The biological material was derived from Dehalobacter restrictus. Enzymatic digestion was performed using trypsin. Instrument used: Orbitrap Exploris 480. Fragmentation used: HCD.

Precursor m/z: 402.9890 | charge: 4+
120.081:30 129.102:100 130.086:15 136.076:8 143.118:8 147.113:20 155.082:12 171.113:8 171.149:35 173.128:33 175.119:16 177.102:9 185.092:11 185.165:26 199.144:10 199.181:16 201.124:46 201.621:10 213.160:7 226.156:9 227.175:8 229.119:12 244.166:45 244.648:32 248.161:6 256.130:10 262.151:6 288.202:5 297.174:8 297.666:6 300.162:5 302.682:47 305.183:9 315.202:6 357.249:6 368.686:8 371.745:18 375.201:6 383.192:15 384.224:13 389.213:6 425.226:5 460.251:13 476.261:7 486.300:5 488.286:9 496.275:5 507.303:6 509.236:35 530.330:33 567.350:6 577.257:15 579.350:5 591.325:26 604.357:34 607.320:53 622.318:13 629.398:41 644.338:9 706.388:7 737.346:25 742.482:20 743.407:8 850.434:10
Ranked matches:
- QDKPGIDIIVKPGTK (confidence 0.99)
Modified residues: none
Explained intensity: 41%
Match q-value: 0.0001
Measured neutral mass: 1607.927 Da
Peaks accounted for: [(129.102, "y1-H2O"), (130.086, "y1-NH3"), (147.113, "y1"), (201.621, "y4(2+)"), (248.161, "y2"), (256.130, "internal PGT"), (305.183, "y3"), (315.202, "y6(2+)"), (368.686, "b7-H2O(2+)"), (371.745, "y7(2+)"), (383.192, "internal PGID"), (384.224, "y4-H2O"), (425.226, "b8-H2O(2+)"), (496.275, "internal PGIDI"), (509.236, "b5-NH3"), (530.330, "y5"), (604.357, "b11(2+)"), (622.318, "b6-NH3"), (629.398, "y6"), (737.346, "b7-NH3"), (742.482, "y7"), (850.434, "b8-NH3")]